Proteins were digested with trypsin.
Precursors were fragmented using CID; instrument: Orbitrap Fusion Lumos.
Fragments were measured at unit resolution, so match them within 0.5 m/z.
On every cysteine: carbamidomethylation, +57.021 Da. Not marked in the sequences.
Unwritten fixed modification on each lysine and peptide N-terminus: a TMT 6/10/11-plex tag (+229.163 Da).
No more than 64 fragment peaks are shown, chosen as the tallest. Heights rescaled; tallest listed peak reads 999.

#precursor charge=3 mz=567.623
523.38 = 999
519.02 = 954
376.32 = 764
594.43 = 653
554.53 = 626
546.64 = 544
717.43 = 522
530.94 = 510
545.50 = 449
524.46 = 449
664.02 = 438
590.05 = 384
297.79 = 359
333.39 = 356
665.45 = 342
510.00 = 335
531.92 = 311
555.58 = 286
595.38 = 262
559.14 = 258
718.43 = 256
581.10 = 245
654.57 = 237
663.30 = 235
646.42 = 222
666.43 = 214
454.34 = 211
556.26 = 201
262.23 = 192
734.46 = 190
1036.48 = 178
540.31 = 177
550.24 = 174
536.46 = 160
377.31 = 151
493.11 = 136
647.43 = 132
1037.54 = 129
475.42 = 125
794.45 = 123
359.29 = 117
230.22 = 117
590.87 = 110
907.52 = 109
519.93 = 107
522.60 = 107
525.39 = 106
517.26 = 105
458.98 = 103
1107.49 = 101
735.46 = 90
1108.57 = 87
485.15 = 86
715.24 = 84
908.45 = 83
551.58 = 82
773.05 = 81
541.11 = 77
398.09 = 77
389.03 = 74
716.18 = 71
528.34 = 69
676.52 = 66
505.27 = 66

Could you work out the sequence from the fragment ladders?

The uncharged mass of the precursor at m/z 567.623 (3+) is 1699.847 Da.

y series, C-terminal residue first, counted from water plus a proton (19.018):
y1 376.32: +357.30 = K(+229.16)
y2 523.38: +147.06 = perhaps F, or M(+15.99)
y3 594.43: +71.05 = A
y4 665.45: +71.02 = A
y5 794.45: +129.00 = E
Interval from the last y ion to the full peptide (MH+): 906.40 = an open gap

From a start of one proton (1.007), the b ions read from the N-terminal end:
b(n) 517.26: +516.25 = a mass that would fit M + R, or T + W, after taking off the terminal +229.16
b(n) 646.42: +129.16 = E
b(n) 717.43: +71.01 = A
b(n) 907.52: +190.09 = an open gap
b(n) 1036.48: +128.96 = E
b(n) 1107.49: +71.01 = A
Between the last b ion and the whole peptide (MH+ - H2O): 575.35 = an open gap

These steps get as far as [516.25 Da]EA[190.09 Da]EAA[147.06 Da]K, leaving the gaps open.

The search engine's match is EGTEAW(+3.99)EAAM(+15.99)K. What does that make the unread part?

516.25 = (+229.16)-EGT (calculated 516.275)
190.09 = W(+3.99) (calculated 190.074)
147.06 = M(+15.99) (calculated 147.035)
The whole peptide comes to 1699.849 Da, against 1699.847 measured.

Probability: 90%
Identified fragments: 262.23 is y2 2+; 297.79 is y3 2+; 333.39 is y4 2+; 359.29 is b1 or b5 2+; 376.32 is y1; 377.31 is y1 isotope; 398.09 is y5 2+; 454.34 is b6 2+; 493.11 is y6 2+; 505.27 is y2-H2O; 510.00 is b7-H2O 2+; 517.26 is b3; 519.02 is b7 2+; 523.38 is y2; 524.46 is y2 isotope; 528.34 is y7 2+; 545.50 is b8-H2O 2+; 554.53 is b8 2+; 590.05 is b9 2+; 594.43 is y3; 595.38 is y3 isotope; 646.42 is b4; 654.57 is b10-H2O 2+; 665.45 is y4; 717.43 is b5; 718.43 is b5 isotope; 794.45 is y5; 907.52 is b6; 1036.48 is b7; 1037.54 is b7 isotope; 1107.49 is b8; 1108.57 is b8 isotope